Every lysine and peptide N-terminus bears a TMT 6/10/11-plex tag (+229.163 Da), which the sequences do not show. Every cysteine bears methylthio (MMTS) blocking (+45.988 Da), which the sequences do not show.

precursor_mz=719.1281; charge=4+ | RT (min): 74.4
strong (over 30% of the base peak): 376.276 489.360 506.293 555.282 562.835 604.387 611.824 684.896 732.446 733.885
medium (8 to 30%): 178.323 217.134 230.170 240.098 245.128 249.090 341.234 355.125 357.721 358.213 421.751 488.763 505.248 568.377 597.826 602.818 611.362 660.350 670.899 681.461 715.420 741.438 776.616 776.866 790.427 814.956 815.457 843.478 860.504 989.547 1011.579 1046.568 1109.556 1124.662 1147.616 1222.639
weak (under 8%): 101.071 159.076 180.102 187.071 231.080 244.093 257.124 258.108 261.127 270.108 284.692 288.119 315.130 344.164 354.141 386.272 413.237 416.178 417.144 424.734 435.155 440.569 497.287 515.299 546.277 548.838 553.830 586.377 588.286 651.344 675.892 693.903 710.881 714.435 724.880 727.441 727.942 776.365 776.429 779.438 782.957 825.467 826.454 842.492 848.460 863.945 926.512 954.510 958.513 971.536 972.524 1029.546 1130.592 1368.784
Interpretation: RLS(ph)LSQDLPFLM(ox)TGEQQDLK
Match confidence: almost certain, 99%
Runners-up: n/a
Mass error: +0.7 ppm
Share of listed intensity explained: 88%
Bonds covered: 15 of 19
Protein: Isoform 3 of Titin (Ttn, A2ASS6-3)
Residues: 4718-4737
Taxon: Mus musculus
Measured neutral mass: 2872.483 Da
Ions assigned: b8^2+ 611.82; y1 376.28; y3 604.39; y2 489.36; b7^2+ 555.28; b10^2+ 733.89; y4 732.45; b7-98^2+ 506.29; b10-98^2+ 684.90; b8-98^2+ 562.84; y5 860.50; b11^2+ 790.43; y5-17 843.48; b9-98^2+ 611.36; y5-18^2+ 421.75; b7-98 1011.58; b9^2+ 660.35; b11-98^2+ 741.44; y4-17 715.42; b8-98 1124.66; int. PF 245.13; intact tag 230.17; int. PF-28 217.13; int. EQ-18 240.10; y7 1046.57; b7 1109.56; b8 1222.64; y4-17^2+ 358.21; y4-18^2+ 357.72; int. M(ox)T 249.09; y6 989.55; b12-98^2+ isotope 815.46; b4-98 681.46; int. PFLM(ox) 505.25; y8 1147.62; b12-98^2+ 814.96; b6-18^2+ 488.76; b3-98 568.38; b4-98^2+ 341.23; b8-18^2+ 602.82; int. TG 159.08; int. TGE 288.12; b7-18^2+ 546.28; b12^2+ 863.95; b5-18^2+ 424.73; b3-98^2+ 284.69; int. M(ox)T-18 231.08; imm(Q) 101.07; int. GE 187.07; b10-18^2+ 724.88; y7-17 1029.55; b15-98^2+ 958.51; y4-18 714.44; int. TGEQ 416.18; int. LM(ox) 261.13; b1 386.27; y5-18 842.49; y8-17 1130.59; y3-18 586.38; int. QD 244.09; int. QQ 257.12; b10-98 1368.78; int. M(ox)TGE 435.16; b4 779.44; y6-18 971.54; b9-18^2+ 651.34; int. TGE-18 270.11; int. EQ 258.11; int. GEQ 315.13; b5-18 848.46; y6-17 972.52

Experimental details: Sample source (organism): Mus musculus. The sample: strain: C57BL/6J; material: quadriceps muscle; extract: TiO2 phosphopeptide enrichment (acetyl-lysine flow-through); sex: male; mixed groups: young, aged, aged + Corylin, pooled reference. The peptides come from proteins digested with trypsin. What were the spectra measured on? Orbitrap Fusion Lumos.